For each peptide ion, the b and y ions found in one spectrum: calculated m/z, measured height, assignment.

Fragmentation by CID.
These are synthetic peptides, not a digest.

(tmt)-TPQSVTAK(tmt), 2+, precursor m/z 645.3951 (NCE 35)
331.218 [43] = b1
376.276 [14] = y1
447.313 [10] = y2
480.290 [5] = y7^2+
548.361 [24] = y3
556.329 [5] = b3
734.461 [14] = y5
742.430 [8] = b5
843.477 [4] = b6
862.520 [2] = y6
914.514 [6] = b7
959.572 [100] = y7

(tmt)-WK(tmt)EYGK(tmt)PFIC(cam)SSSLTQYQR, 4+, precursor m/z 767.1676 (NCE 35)
303.178 [3] = y2
387.257 [4] = b2^2+
416.250 [4] = b1
451.779 [22] = b3^2+
466.241 [8] = y3
491.751 [1] = y8^2+
493.969 [9] = b6^3+
526.320 [1] = b7^3+
533.310 [9] = b4^2+
535.267 [3] = y9^2+
561.821 [6] = b5^2+
575.343 [29] = b8^3+
594.299 [10] = y4
613.037 [43] = b9^3+
648.679 [3] = y14^3+
666.381 [30] = b10^3+
667.686 [10] = y15^3+
671.825 [3] = y11^2+
695.347 [48] = y5
722.040 [12] = y16^3+
724.402 [29] = b12^3+
740.450 [43] = b6^2+
745.359 [100] = y12^2+
753.413 [27] = b13^3+
788.976 [3] = b7^2+
791.108 [14] = b14^3+
793.885 [4] = y13^2+
808.431 [16] = y6
824.790 [26] = b15^3+
862.511 [16] = b8^2+
867.477 [22] = b16^3+
884.140 [22] = y18^3+
895.463 [13] = y7
902.550 [5] = b3
919.053 [12] = b9^2+
921.831 [10] = b17^3+
964.517 [17] = b18^3+
972.514 [8] = y14^2+
982.495 [10] = y8
999.068 [6] = b10^2+
1001.025 [4] = y15^2+
1042.584 [8] = b11^2+
1069.527 [18] = y9
1082.557 [12] = y16^2+
1086.100 [1] = b12^2+
1129.616 [4] = b13^2+
1147.078 [6] = y17^2+
1186.158 [5] = b14^2+
1229.558 [17] = y10
1236.682 [5] = b15^2+
1342.642 [6] = y11
1489.710 [1] = y12
1586.763 [8] = y13

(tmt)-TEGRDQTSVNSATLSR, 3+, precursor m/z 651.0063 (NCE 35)
262.151 [3] = y2
331.218 [7] = b1
337.195 [12] = b4^2+
375.235 [4] = y3
394.709 [57] = b5^2+
458.738 [9] = b6^2+
460.260 [40] = b2
467.751 [4] = y9^2+
476.283 [10] = y4
509.262 [7] = b7^2+
517.282 [9] = b3
518.275 [5] = y10^2+
547.320 [12] = y5
552.778 [16] = b8^2+
582.304 [1] = y11^2+
602.312 [12] = b9^2+
634.352 [27] = y6
639.818 [30] = y12^2+
659.333 [21] = b10^2+
673.383 [2] = b4
702.849 [24] = b11^2+
738.368 [24] = b12^2+
746.379 [100] = y14^2+
748.395 [42] = y7
788.410 [39] = b5
810.900 [12] = y15^2+
845.434 [22] = b14^2+
847.463 [17] = y8
888.950 [47] = b15^2+
916.469 [3] = b6
934.495 [20] = y9
1017.516 [3] = b7
1035.543 [10] = y10
1163.601 [19] = y11
1203.617 [1] = b9
1278.628 [5] = y12
1317.660 [1] = b10

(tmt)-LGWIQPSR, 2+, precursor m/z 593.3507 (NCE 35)
175.119 [5] = y1
343.254 [21] = b1
359.204 [17] = y3
400.276 [16] = b2
487.262 [8] = y4
586.355 [15] = b3
600.346 [14] = y5
699.439 [41] = b4
786.426 [16] = y6
827.498 [100] = b5
843.447 [79] = y7
924.550 [1] = b6
1011.582 [22] = b7

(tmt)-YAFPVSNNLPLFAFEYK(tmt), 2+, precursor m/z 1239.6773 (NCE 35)
376.276 [10] = y1
393.234 [26] = b1
464.271 [48] = b2
539.339 [22] = y2
611.339 [100] = b3
668.382 [29] = y3
708.392 [11] = b4
807.460 [28] = b5
815.450 [30] = y4
836.451 [2] = y12^2+
886.487 [33] = y5
894.492 [18] = b6
934.511 [16] = y14^2+
1008.535 [34] = b7
1033.556 [24] = y6
1043.564 [4] = y16^2+
1122.578 [67] = b8
1146.640 [4] = y7
1243.692 [36] = y8
1332.715 [5] = b10
1356.776 [33] = y9
1445.799 [10] = b11
1470.819 [14] = y10
1584.862 [20] = y11
1592.867 [13] = b12
1663.905 [10] = b13
1671.894 [35] = y12
1770.963 [9] = y13
1810.973 [9] = b14
1868.016 [91] = y14
1940.016 [10] = b15